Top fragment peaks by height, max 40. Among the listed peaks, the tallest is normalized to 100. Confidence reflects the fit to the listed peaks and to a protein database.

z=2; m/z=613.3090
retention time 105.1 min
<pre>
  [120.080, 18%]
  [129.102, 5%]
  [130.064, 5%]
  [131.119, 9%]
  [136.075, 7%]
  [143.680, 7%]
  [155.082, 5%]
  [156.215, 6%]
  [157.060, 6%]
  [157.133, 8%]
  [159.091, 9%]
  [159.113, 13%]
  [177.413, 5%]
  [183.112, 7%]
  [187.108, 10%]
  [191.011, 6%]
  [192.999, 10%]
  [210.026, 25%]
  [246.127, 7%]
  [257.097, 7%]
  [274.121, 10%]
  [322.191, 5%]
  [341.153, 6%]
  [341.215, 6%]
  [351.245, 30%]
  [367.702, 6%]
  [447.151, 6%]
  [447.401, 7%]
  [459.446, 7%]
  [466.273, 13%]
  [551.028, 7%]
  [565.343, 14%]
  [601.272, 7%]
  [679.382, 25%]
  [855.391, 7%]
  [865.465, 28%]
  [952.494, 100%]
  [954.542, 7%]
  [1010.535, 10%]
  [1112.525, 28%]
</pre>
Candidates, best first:
1. IC(+57.02)SWNVDGLR(+6.02) (prob. 99%)
PTMs: carbamidomethylation on C2 and a heavy SILAC label on R10 | Calculated mass: 1224.6017 Da | Matched intensity: 52% | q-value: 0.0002 | Protein's organism: Homo sapiens
Fragment annotation: 952.494 -> y8+, 351.245 -> y3+, 1112.525 -> y9+, 865.465 -> y7+, 679.382 -> y6+, 565.343 -> y5+, 466.273 -> y4+, 274.121 -> b2+, 159.091 -> W immonium, 246.127 -> a2+

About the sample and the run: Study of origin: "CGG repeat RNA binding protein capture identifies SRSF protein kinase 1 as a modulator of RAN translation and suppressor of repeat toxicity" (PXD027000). Sample organism: Homo sapiens. Sample conditions: strain: HEK293T; material: cells; extract: FLAG pull-down of PP7-tagged RNA. Proteins were subjected to digestion with trypsin. Instrument: Orbitrap Fusion; fragmentation: HCD.